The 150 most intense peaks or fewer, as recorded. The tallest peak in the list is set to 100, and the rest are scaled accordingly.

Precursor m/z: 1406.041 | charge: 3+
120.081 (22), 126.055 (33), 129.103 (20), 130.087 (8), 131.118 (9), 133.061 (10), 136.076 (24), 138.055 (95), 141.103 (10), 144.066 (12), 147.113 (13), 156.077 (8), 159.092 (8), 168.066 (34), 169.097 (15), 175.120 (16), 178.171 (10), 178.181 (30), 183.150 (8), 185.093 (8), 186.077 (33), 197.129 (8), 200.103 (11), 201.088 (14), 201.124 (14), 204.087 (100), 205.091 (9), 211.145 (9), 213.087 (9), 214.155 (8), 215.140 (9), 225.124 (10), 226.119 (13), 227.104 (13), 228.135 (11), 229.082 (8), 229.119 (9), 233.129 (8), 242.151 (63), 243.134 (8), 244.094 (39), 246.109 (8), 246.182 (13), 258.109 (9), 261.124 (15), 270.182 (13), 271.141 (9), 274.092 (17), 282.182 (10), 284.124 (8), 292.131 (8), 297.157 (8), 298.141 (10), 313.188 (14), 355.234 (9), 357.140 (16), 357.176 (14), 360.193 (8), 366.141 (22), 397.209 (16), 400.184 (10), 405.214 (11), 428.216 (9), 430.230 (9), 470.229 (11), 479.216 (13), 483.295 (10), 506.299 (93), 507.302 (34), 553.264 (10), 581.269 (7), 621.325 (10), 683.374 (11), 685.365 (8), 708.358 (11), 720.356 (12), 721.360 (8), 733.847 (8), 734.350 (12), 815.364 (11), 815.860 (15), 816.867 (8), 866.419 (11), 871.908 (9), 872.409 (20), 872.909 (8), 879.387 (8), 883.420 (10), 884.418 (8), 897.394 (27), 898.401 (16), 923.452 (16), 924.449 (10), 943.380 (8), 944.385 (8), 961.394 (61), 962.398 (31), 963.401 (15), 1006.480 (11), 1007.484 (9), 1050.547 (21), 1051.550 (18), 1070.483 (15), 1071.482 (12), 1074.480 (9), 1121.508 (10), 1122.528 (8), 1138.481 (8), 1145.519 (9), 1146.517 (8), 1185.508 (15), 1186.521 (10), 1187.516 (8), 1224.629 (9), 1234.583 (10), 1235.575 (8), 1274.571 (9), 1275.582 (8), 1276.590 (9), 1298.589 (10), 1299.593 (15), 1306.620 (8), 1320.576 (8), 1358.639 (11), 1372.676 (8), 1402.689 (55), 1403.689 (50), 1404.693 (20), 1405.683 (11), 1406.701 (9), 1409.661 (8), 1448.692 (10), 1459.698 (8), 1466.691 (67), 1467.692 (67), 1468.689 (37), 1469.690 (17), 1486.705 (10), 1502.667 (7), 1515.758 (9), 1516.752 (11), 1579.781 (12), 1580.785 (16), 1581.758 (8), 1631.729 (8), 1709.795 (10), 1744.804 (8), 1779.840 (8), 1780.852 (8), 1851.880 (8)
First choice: LQYSLDYDFQNNQLLVGIIQAAELPALDM[Oxidation]GGTSDPYVK (prob. 0.65); else IQYSLDYDFQNNQLLVGIIQAAELPALDM[Oxidation]GGTSDPYVK (prob. 0.25)
Neutral mass: 4215.101 Da
Fragment assignments (best match): y1 147.113, y2 246.182, y4 506.299, y5 621.325, y6 708.358, y8 866.419, y9 923.452, y10 1070.483, y11 1185.508, y12 1298.589, y14 1466.691, y14++ 733.847, y15 1579.781, y17 1779.840, b2 242.151, b3 405.214, b6 720.356, b7 883.420, b9 1145.519, y1-H2O 129.103, y1-NH3 130.087, y10-CH4SO 1006.480, y11-CH4SO 1121.508, y14-CH4SO 1402.689, b2-NH3 225.124, a2 214.155, internal GTS 246.109, internal LVG 270.182, internal QAA 271.141, internal LPA 282.182, internal IQA 313.188, internal QLL 355.234, internal PYV 360.193, internal PALD 397.209, internal QAAE 400.184, internal YSLD 479.216, imm F 120.081, imm Y 136.076, y4 iso1 507.302, b6 iso1 721.360, y14++ iso1 734.350, b7 iso1 884.418, y9 iso1 924.449, y10-CH4SO iso1 1007.484, y10 iso1 1071.482, b9 iso1 1146.517, y11 iso1 1186.521, y11 iso2 1187.516, y12 iso1 1299.593, y14-CH4SO iso1 1403.689, y14-CH4SO iso2 1404.693, y14 iso1 1467.692, y14 iso2 1468.689, y14 iso3 1469.690, y15 iso1 1580.785, y17 iso1 1780.852

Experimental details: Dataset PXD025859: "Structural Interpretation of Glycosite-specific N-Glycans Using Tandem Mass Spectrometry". Sample details: organism: Mus musculus; material: brain; treatment: untreated; extract: MAX glycopeptide enrichment. The proteins had been digested by trypsin. How were the spectra acquired? On Orbitrap Fusion Lumos, using HCD.